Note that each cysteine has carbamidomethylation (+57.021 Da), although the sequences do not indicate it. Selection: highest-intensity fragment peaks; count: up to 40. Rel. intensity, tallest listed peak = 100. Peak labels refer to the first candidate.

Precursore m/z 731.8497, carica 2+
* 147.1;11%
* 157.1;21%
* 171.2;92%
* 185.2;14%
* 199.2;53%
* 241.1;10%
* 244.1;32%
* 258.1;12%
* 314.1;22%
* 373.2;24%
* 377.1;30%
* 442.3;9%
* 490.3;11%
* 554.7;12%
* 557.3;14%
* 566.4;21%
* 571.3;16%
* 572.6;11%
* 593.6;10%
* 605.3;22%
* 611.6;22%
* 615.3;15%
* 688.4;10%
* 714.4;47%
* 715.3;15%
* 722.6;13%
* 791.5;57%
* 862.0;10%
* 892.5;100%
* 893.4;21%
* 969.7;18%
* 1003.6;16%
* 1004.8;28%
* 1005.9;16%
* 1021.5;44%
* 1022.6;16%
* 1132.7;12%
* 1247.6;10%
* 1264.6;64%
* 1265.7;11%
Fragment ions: {"892.5": "y8", "171.2": "a2", "1264.6": "y11", "791.5": "y7", "199.2": "b2", "1021.5": "y9", "377.1": "y3", "605.3": "y5", "314.1": "b3", "893.4": "y8+i", "566.4": "y10-18^2", "1022.6": "y9+i", "571.3": "b5", "722.6": "precursor-18^2", "258.1": "y2-18", "147.1": "y1", "1265.7": "y11+i", "490.3": "y4", "1247.6": "y11-17", "442.3": "b4"}
Best candidate: VVDQETGEDLTEK
Confidence in the match: 99%
Runners-up: -
Formula: C60H99N15O27
Calculated monoisotopic mass: 1461.6835 Da
Precursor error: +0.9 ppm
Matched intensity: 64%
Backbone bonds with an ion: 9 of 12
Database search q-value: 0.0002
Protein match: Polyribonucleotide nucleotidyltransferase (pnp, A9W8P8)
Position in protein: 692-704
Neutral mass: 1461.685 Da
Residues whose order the peaks leave open: G7-E8, T11-E12

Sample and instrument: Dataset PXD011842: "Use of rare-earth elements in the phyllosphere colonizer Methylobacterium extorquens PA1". In terms of species, the sample is from Methylorubrum extorquens PA1. Sample conditions: strain: PA1; material: bacterial cells. Cleavage enzyme: trypsin. Recorded with HCD fragmentation (instrument: Orbitrap Fusion). Low-resolution MS/MS; allow 0.5 m/z on fragment masses.